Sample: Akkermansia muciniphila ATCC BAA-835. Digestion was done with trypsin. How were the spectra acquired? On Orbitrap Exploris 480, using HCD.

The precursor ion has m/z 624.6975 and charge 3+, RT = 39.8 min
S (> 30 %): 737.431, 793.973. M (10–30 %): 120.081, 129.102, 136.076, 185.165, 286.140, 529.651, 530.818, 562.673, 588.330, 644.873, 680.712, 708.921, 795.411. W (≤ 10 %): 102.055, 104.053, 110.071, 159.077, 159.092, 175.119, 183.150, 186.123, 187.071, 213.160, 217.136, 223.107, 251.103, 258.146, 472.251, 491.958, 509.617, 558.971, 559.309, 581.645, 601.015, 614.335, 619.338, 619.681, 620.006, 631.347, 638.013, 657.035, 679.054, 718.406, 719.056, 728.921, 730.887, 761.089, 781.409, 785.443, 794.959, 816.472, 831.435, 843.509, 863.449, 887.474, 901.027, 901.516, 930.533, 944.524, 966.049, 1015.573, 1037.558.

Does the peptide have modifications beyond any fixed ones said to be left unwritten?
The answer is no.

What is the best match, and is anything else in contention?
ADVLGKLDVLEQFRLR
Estimated probability: 0.99

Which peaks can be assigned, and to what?
102.055 (imm. E), 120.081 (imm. F), 159.077 (a2), 175.119 (y1), 185.165 (int. VL-CO), 186.123 (int. GK), 187.071 (b2), 213.160 (int. VL), 258.146 (a3), 286.140 (b3), 529.651 (y13+++), 530.818 (y8++), 562.673 (y14+++), 588.330 (y9++), 601.015 (y15+++), 644.873 (y10++), 708.921 (y11++), 728.921 (y12-NH3++), 737.431 (y12++), 793.973 (y13++), 843.509 (y14++), 901.027 (y15++), 944.524 (y7-NH3)